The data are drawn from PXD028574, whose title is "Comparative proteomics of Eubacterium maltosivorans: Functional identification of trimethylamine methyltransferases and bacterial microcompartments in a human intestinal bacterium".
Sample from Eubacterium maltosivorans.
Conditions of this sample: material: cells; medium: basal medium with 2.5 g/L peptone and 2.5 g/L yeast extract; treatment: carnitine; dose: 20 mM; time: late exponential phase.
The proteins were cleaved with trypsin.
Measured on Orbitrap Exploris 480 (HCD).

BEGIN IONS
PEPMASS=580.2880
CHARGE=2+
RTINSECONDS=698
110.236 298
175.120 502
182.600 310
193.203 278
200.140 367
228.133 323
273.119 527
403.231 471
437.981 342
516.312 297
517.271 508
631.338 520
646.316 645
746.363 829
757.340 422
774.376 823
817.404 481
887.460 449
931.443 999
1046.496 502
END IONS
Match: GTNLQENLDR
Reliability: 99%
Not ruled out: none
Share of listed intensity explained: 51%; Source protein: Acetyl-coenzyme A carboxylase carboxyl transferase subunit alpha (accA, A0A4P9C453); Protein positions: 71-80; Residues whose order the peaks leave open: G1-N3, L8-D9
Assigned peaks:
175.12: y1+
200.14: NL-CO internal
228.13: NL internal
273.12: b3+
403.23: y3+
517.27: y4+
646.32: y5+
757.34: b7+
774.38: y6+
887.46: y7+